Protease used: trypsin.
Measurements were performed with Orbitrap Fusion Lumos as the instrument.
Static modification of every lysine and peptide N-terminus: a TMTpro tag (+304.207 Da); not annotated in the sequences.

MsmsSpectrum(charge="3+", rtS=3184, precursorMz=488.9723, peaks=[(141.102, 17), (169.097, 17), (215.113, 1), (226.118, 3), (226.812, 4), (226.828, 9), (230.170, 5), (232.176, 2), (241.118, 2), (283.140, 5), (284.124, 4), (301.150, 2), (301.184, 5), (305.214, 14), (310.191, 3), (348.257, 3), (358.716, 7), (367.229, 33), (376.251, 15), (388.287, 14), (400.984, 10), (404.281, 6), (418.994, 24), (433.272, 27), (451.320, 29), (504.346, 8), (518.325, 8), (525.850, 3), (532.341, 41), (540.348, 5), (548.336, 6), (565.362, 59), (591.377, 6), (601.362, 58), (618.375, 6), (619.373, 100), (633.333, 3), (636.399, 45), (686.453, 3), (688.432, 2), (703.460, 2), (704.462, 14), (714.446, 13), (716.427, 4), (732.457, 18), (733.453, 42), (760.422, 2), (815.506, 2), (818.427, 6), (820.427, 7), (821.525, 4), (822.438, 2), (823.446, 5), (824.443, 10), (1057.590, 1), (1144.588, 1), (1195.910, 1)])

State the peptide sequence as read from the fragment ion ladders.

Precursor: m/z 488.9723; charge: 3+; neutral mass: 1463.895 Da.

With water plus a proton (19.018) as the starting point, the y ladder from the C-terminus reads:
y1 451.320: +432.302 = K(+304.21)
y2 565.362: +114.042 = N
y3 636.399: +71.037 = A
y4 733.453: +97.054 = P
Mass difference, last y ion to MH+: 731.45 = a gap that this step does not resolve

In the b series, reading runs from the N-terminus and begins at a proton (1.007):
b1 376.251: +375.244 = A with the terminal +304.21
b2 433.272: +57.021 = G
b3 532.341: +99.069 = V
b4 619.373: +87.032 = S
b5 732.457: +113.084 = L/I

Peptide matched to the spectrum: AGVSIPANK, computed mass 1463.896 Da. The mass differences alone cannot distinguish L from I.

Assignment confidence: confident, 99%
Annotation: y1 = 451.320 | y2 = 565.362 | y3 = 636.399 | y4 = 733.453 | y4^2 = 367.229 | b1 = 376.251 | b2 = 433.272 | b3 = 532.341 | b4 = 619.373 | b5 = 732.457 | y2-NH3 = 548.336 | y3-NH3^2 = 310.191 | y4-NH3 = 716.427 | y4-NH3^2 = 358.716 | b4-H2O = 601.362 | b5-H2O = 714.446 | a1 = 348.257 | a3 = 504.346 | a4 = 591.377 | a5 = 704.462 | internal PA-CO = 141.102 | internal PA = 169.097 | internal PAN = 283.140 | cleaved tag = 305.214